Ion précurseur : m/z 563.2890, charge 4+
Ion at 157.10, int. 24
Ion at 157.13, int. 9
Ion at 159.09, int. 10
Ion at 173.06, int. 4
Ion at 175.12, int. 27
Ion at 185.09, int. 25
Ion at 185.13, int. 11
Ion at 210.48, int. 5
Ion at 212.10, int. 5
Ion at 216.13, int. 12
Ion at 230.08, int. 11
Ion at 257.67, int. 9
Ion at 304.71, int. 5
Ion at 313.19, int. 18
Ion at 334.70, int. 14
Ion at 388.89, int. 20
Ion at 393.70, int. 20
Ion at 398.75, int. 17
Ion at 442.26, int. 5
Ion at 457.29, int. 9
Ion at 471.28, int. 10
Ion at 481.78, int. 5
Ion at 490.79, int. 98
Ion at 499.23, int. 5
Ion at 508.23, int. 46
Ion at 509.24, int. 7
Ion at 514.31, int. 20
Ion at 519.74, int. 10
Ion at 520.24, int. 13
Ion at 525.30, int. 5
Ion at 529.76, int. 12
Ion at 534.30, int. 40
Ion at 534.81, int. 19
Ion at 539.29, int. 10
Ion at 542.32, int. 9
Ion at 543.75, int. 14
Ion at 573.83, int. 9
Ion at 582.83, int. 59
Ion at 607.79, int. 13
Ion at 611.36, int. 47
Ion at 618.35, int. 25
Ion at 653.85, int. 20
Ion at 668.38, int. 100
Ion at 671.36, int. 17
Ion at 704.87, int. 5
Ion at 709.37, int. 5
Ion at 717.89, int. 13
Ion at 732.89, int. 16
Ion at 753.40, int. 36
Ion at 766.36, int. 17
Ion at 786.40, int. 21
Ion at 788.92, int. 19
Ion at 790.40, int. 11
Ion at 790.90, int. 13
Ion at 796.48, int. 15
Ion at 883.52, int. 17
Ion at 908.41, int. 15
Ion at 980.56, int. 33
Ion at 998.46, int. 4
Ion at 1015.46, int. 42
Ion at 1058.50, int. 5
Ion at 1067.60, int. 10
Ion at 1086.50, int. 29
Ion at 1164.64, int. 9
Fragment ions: none made
Candidate: unknown
Neutral mass: 2249.127 Da

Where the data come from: The protease here was trypsin. How were the spectra acquired? On Q Exactive, using HCD.